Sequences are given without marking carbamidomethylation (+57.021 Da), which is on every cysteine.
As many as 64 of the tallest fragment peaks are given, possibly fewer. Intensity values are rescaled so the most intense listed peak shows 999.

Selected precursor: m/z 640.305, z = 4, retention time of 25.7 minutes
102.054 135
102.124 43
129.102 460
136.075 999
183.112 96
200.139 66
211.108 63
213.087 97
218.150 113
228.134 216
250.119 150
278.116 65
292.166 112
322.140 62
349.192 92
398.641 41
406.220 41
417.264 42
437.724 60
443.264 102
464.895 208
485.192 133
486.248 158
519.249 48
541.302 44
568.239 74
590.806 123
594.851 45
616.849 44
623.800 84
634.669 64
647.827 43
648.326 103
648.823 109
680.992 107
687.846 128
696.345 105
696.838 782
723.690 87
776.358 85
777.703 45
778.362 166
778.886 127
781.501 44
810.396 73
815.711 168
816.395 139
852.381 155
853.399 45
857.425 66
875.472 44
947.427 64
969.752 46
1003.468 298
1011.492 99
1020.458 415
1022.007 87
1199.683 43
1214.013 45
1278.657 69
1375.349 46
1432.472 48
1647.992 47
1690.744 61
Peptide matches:
  LNYKPEEEYPDLSKHNN(deam)HMAK (60%)
  LNYKPEEEYPDLSKHN(deam)NHMAK (35%)
Same sequence; the site is what is uncertain.
Observed mass: 2557.191 Da
Ions assigned, taking the likeliest candidate:
y2 218.150
y3 349.192
y4 486.248
y7 852.381
y10(2+) 590.806
y12(2+) 696.838
y12(3+) 464.895
y13(2+) 778.362
y13(3+) 519.249
y17(2+) 1020.458
y19(3+) 777.703
y20(3+) 815.711
b2 228.134
b7(2+) 437.724
b8 1003.468
y1-18 129.102
y12-18(2+) 687.846
b2-17 211.108
a2 200.139
parent(3+) 853.399
int. PD 213.087
int. NY-28 250.119
int. NY 278.116
int. YK 292.166
int. PDLSK 541.302
imm. E 102.054
imm. Y 136.075

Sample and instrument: Species sampled: Homo sapiens. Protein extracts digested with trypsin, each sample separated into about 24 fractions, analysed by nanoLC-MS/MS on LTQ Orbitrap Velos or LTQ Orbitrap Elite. Proteins were cut into peptides with trypsin. Acquired with HCD fragmentation.